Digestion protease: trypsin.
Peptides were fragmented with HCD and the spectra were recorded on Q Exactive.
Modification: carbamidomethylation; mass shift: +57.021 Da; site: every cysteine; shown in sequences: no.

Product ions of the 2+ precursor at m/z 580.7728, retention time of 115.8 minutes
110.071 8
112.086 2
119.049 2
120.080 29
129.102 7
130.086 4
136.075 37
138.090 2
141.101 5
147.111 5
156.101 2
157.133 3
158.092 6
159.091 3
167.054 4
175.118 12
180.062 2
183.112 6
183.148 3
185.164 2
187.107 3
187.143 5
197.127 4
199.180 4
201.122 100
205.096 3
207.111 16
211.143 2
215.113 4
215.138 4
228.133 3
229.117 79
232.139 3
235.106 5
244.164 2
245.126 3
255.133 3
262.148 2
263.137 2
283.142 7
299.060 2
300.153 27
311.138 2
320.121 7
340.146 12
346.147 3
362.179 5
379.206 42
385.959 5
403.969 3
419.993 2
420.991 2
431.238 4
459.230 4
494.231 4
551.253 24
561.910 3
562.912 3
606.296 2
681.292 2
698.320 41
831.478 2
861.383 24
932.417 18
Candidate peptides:
#1 DLAYFGDFGR - firm, 99%
Precursor error: +1.1 ppm | Matched intensity: 78% | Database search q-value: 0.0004 | Neutral mass: 1159.531 Da
Ion assignments: 201.122 = a2; 229.117 = b2; 379.206 = y3; 698.320 = y6; 136.075 = immonium Y; 120.080 = immonium F; 300.153 = b3; 551.253 = y5; 861.383 = y7; 932.417 = y8; 207.111 = int(AY-CO); 175.118 = y1; 320.121 = int(FGD); 283.142 = int(YF-CO); 158.092 = y1-NH3; 362.179 = y3-NH3; 235.106 = int(AY); 494.231 = y4; 215.113 = y2-NH3; 232.139 = y2; 205.096 = int(FG); 112.086 = immonium R-NH3; 681.292 = y6-NH3; 311.138 = int(YF)